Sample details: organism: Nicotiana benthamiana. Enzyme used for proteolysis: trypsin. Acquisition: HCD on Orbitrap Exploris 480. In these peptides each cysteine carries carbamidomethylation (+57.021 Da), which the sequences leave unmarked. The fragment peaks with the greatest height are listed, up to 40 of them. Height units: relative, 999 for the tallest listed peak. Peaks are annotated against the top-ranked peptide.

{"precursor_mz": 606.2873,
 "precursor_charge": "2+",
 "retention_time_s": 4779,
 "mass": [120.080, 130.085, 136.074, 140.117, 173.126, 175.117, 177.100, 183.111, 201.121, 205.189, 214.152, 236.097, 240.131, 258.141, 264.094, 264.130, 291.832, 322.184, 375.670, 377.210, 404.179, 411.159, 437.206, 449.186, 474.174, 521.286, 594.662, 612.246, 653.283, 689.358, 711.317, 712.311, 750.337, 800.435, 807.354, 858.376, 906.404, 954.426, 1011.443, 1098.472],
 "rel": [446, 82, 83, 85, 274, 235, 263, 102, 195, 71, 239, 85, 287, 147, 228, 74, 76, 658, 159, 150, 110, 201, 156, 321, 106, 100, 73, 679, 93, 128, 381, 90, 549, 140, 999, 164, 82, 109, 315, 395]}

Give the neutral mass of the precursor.
1210.560 Da, the result of (m/z minus 1.00728) times 2.

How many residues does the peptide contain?
11 residues in total.

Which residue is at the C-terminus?
R = arginine.

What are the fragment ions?
imm F at 120.08, a2 at 173.13, y1 at 175.12, b2-H2O at 183.11, b2 at 201.12, b3-H2O at 240.13, b3 at 258.14, y2 at 322.18, y6^2 at 375.67, y7^2 at 404.18, y3 at 437.21, y5 at 653.28, y6 at 750.34, y7 at 807.35, y8 at 954.43, y9 at 1011.44, y10 at 1098.47

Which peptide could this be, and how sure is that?
LSGFGPSEDFR
How sure: 99%

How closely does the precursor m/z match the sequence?
Calculated m/z 606.2882 implies an error of -1.5 ppm.

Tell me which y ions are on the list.
y1, y2, y3, y5, y6, y7, y8, y9 and y10.

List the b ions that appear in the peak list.
b2 and b3.